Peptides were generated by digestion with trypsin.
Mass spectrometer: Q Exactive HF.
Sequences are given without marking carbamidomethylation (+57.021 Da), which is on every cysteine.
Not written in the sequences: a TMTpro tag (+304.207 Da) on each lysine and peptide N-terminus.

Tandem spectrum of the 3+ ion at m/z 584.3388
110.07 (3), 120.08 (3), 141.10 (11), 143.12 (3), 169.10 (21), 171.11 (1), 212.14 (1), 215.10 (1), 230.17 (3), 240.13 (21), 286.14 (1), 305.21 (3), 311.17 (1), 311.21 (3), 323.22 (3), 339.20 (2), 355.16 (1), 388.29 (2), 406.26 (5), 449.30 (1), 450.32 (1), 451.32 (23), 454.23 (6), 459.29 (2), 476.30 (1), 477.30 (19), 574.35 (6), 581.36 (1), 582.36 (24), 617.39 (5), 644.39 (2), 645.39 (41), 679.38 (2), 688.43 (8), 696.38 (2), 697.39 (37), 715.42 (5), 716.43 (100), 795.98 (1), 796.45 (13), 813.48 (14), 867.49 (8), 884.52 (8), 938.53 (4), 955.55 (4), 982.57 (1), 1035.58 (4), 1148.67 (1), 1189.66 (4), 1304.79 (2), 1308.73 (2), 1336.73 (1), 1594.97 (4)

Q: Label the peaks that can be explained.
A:
mz,ion
451.32,y1+ +K
582.36,y2+ +M
697.39,y3+ +D
796.45,y4+ +V
867.49,y5+ +A
938.53,y6+ +A
1035.58,y7+ +P
406.26,b1+ +T
477.30,b2+ +A
574.35,b3+ +P
645.39,b4+ +A
716.43,b5+ +A
813.48,b6+ +P
884.52,b7+ +A
955.55,b8+ +A
679.38,y3-H2O+
459.29,b2-H2O+
449.30,a2+
617.39,a4+
688.43,a5+
141.10,internal AP-CO
143.12,internal AV-CO
169.10,internal AP
171.11,internal AV
215.10,internal VD
240.13,internal APA
286.14,internal AVD
311.17,internal APAA
339.20,internal PAAV
454.23,internal PAAVD
305.21,whole tag

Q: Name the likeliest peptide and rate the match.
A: TAPAAPAAVDMK
Chance of being right: 99%

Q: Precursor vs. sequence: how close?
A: Theoretical m/z 584.3388; mass error +0.1 ppm.